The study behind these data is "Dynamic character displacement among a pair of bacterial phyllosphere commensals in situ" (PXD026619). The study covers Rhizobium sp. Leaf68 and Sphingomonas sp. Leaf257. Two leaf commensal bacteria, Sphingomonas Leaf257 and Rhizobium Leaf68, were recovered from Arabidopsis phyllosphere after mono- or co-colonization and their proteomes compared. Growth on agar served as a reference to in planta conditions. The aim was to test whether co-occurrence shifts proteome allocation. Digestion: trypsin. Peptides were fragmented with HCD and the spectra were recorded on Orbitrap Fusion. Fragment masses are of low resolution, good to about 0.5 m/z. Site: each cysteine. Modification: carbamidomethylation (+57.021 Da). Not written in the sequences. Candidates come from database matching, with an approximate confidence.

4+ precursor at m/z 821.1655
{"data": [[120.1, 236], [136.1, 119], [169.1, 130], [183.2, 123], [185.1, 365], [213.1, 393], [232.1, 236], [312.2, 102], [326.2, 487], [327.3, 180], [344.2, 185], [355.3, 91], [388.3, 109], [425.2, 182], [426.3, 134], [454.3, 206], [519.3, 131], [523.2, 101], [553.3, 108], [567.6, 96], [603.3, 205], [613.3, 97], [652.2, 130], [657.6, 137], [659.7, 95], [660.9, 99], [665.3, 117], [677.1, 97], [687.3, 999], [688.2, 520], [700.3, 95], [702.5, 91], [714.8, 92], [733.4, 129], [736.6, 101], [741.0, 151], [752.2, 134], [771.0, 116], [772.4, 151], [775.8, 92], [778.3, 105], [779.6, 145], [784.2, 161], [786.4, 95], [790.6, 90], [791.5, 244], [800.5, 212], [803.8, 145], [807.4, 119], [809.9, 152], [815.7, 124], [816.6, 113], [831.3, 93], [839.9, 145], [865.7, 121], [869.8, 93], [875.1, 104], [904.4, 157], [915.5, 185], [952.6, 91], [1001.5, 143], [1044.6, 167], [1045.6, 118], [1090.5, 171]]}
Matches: {"VILVPESAHGTNPATAAFAGFSVEDIPATADGR": "90%"}
Molecular formula: C145H225N39O48
Theoretical neutral mass: 3280.6364 Da
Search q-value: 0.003
Fragment assignments: 232.1 = y2, 519.3 = y5, 687.3 = y7, 344.2 = y7^2, 800.5 = y8, 1044.6 = y10, 213.1 = b2, 326.2 = b3, 425.2 = b4, 815.7 = b17^2, 771.0 = b16-18^2, 185.1 = a2, 915.5 = y9 or b19-18^2, 120.1 = imm. F, 688.2 = y7 isotope, 1045.6 = y10 isotope